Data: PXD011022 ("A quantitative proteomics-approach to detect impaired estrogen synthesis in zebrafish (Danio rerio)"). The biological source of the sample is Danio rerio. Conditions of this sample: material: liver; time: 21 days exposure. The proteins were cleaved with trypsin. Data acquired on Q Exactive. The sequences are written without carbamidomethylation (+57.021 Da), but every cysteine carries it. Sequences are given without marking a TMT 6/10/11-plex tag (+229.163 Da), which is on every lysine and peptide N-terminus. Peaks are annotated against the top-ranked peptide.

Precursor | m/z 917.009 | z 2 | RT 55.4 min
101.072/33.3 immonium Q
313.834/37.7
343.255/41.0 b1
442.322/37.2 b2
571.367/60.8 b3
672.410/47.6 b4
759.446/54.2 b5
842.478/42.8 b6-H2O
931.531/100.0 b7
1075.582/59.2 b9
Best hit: LVETSTASGAQGTAVLV
Confidence: 90%
Runners-up: none
Share of listed intensity explained: 93% | Protein's organism: Danio rerio | Termini: one end was not made by the enzyme